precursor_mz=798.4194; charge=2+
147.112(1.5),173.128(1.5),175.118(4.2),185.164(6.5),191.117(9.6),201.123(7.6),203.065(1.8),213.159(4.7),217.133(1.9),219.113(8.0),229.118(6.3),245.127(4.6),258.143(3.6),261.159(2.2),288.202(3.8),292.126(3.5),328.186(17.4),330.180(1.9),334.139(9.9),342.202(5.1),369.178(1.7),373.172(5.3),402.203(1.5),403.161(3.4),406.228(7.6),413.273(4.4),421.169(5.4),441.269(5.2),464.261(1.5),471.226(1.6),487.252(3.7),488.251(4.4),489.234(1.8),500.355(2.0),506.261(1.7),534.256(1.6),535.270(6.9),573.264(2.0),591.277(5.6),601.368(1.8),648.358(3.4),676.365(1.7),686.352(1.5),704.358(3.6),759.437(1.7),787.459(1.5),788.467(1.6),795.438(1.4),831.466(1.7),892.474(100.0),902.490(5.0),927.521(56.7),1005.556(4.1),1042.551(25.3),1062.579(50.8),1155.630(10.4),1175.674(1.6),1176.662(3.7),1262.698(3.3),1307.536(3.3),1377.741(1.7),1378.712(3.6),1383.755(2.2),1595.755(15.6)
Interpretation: FADSLGIPFLETSAK 99%
Modified residues: none
Precursor error: -0.0 ppm
Intensity explained: 56%
Bonds covered: 12 of 14
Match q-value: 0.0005
Measured neutral mass: 1594.824 Da
Termini: one end was not made by the enzyme
Residues the ladder does not order: F1-A2, T12-S13
Labelled peaks: 147.112 = y1, 191.117 = a2, 201.123 = y2-NH3, 203.065 = int(DS), 217.133 = int(PF-CO), 219.113 = b2, 245.127 = int(PF), 258.143 = int(SLG), 261.159 = int(FL), 334.139 = b3, 373.172 = int(DSLG), 403.161 = b4-H2O, 406.228 = y4, 421.169 = b4, 487.252 = int(PFLE), 506.261 = a5, 534.256 = b5, 535.270 = y5, 573.264 = b6-H2O, 591.277 = b6, 648.358 = y6, 676.365 = a7, 686.352 = b7-H2O, 704.358 = b7, 795.438 = y7, 892.474 = y8, 1005.556 = y9, 1062.579 = y10, 1175.674 = y11, 1262.698 = y12, 1377.741 = y13, 1378.712 = b13

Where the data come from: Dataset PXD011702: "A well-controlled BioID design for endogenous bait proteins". Derived from Homo sapiens. Sample details: strain: HCT116; material: cells; treatment: doxorubicin and biotin; dose: doxorubicin 1 µM; biotin 50 µM; time: 24 h; medium: McCoy's 5A with dialyzed FBS; extract: streptavidin enrichment of biotinylated proteins. The protease here was trypsin. The instrument used was Q Exactive. Fragments with a clear isotope pattern were recalculated as singly charged ions.